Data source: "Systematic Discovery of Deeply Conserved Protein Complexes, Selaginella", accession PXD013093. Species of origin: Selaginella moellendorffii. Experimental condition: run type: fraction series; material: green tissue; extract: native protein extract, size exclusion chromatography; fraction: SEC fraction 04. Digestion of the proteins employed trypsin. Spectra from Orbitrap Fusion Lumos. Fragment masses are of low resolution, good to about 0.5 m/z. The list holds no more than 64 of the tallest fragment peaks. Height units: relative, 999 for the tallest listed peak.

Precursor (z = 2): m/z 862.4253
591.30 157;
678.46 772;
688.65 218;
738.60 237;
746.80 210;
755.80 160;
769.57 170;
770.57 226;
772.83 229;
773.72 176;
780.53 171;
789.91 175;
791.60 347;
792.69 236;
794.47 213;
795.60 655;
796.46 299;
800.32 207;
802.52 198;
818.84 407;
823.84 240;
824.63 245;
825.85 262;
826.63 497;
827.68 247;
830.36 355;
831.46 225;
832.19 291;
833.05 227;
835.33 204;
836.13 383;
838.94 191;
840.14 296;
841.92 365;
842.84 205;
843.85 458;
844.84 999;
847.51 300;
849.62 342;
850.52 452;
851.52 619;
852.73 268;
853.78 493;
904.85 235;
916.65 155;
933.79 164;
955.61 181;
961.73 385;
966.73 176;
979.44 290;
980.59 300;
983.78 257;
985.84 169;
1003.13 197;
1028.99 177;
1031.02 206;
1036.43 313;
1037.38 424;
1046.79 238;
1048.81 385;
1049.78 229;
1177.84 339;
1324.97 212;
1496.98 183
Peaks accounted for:
678.46: y6
791.60: y7
961.73: y9
1048.81: y10
1177.84: y11
1324.97: y12
1496.98: y14
1046.79: b10
802.52: b8-H2O
916.65: b9-NH3
853.78: p-H2O^2
1049.78: y10 isotope
Possible peptides:
- LNGDFESGLISSDEIK, 0.99
Molecular formula: C74H118N18O29
Precursor error: +2.8 ppm
Explained intensity: 21%